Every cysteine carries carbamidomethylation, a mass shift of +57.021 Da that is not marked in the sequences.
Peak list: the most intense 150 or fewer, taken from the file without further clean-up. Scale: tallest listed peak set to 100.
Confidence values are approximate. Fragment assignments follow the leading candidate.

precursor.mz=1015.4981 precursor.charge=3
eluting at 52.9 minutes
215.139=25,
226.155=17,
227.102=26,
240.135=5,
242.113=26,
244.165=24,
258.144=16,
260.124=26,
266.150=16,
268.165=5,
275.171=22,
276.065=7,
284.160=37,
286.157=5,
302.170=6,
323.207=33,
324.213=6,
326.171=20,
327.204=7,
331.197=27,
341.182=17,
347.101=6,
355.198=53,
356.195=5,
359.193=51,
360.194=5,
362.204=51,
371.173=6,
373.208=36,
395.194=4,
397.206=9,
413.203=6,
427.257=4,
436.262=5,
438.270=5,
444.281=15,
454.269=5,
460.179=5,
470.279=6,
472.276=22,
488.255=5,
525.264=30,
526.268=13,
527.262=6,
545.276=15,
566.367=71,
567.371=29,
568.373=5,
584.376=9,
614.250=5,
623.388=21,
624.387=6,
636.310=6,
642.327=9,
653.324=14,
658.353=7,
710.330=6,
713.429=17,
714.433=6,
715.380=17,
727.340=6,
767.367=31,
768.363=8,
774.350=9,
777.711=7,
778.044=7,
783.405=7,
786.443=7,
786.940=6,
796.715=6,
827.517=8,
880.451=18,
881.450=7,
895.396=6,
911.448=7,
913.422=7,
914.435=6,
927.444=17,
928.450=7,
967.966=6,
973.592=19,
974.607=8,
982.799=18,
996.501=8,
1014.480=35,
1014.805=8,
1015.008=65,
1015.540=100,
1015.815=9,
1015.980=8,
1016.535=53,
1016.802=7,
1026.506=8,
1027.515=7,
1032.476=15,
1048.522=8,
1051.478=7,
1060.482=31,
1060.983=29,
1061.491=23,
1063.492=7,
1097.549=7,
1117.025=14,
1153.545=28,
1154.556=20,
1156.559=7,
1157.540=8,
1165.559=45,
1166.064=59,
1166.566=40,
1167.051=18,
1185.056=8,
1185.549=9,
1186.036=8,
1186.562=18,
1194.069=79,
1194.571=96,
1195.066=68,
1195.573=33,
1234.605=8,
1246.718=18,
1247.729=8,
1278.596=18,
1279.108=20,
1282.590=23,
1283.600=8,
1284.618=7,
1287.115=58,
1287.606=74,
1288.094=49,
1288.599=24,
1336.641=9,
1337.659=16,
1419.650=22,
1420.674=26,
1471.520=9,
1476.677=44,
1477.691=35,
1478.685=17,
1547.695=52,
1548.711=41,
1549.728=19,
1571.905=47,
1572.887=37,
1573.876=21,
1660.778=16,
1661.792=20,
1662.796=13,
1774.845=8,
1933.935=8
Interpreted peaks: no ion series assigned
Likeliest peptide: unidentified
Measured neutral mass: 3043.472 Da

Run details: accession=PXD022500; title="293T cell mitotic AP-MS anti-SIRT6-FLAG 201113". Sampled organism(s): Homo sapiens. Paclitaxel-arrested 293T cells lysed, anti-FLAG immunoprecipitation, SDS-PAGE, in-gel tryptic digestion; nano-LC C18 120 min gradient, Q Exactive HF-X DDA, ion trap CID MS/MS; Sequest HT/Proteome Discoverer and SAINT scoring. The sample: strain: HEK293T; material: cells; treatment: paclitaxel (mitotic arrest); time: mitosis; medium: DMEM with 10% fetal bovine serum; extract: anti-FLAG immunoprecipitation, in-gel digest. The proteins underwent trypsin digestion. For these spectra the fragmentation method was HCD.